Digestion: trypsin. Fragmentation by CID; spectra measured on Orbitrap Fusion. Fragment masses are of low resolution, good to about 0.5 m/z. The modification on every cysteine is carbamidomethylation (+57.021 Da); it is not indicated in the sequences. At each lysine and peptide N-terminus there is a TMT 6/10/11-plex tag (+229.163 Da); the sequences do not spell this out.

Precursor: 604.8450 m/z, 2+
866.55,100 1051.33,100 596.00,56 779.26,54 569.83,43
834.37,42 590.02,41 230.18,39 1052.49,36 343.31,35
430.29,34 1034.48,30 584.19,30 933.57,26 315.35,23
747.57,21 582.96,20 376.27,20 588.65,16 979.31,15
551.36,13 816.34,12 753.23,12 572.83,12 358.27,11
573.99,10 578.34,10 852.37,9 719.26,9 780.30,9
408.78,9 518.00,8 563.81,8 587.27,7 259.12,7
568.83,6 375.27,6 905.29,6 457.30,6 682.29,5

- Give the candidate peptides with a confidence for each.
  ISPGYSVTR
Reliability: confident
Competing matches: nothing close

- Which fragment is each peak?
  - y3, 375.27
- y6, 682.29
- y7, 779.26
- y8, 866.55
- b1, 343.31
- b2, 430.29
- b4, 584.19
- b5, 747.57
- b6, 834.37
- b7, 933.57
- b8, 1034.48
- y2-NH3, 259.12
- y3-NH3, 358.27
- b6-H2O, 816.34
- a1, 315.35
- prec-H2O++, 596.00
- y7 iso1, 780.30

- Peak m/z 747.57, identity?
  The peak at m/z 747.57 is b5: the first 5 residues (ISPGY), charge 1+.